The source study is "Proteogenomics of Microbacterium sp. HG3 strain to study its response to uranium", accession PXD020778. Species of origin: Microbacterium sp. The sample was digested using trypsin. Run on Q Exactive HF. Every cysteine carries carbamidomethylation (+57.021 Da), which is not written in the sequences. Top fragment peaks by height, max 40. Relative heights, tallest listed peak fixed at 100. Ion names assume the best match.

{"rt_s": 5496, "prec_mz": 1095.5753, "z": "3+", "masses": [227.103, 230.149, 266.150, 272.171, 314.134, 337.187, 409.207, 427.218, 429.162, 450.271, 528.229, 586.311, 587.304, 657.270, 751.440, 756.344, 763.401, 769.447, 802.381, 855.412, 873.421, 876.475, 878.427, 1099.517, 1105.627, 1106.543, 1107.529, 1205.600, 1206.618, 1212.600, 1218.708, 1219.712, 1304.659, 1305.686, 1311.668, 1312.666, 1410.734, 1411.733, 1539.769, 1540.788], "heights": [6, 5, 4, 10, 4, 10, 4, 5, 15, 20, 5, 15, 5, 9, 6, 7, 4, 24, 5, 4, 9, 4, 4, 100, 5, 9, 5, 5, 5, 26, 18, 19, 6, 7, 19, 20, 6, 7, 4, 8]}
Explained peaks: 272.17 = y(2), 586.31 = y(4), 802.38 = y(6), 873.42 = y(7), 1099.52 = y(9), 1212.60 = y(10), 1311.67 = y(11), 1410.73 = y(12), 1539.77 = y(13), 230.15 = b(2), 769.45 = b(7), 1105.63 = b(11), 1218.71 = b(12), 855.41 = y(7)-H2O, 751.44 = b(7)-H2O, 227.10 = int PE, 266.15 = int PPA, 314.13 = int PTD, 337.19 = int PPAA, 427.22 = int PETV, 429.16 = int PTDD, 450.27 = int PPAAI, 528.23 = int PTDDV, 657.27 = int PTDDVE, 1219.71 = b(12) M+1, 1312.67 = y(11) M+1, 1411.73 = y(12) M+1
Possible sequences:
#1 TKIPETVPPAAIPTDDVEVVLPEATDQWPR [90%]
Elemental formula: C148H234N36O48
Precursor mass error: +2.0 ppm
Share of listed intensity explained: 84%
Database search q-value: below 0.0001
Observed mass: 3283.704 Da
Order taken from the database: T1-K2, I3-V7, P8-A11, P13-V17, P22-E23, T25-D26, Q27-W28, P29-R30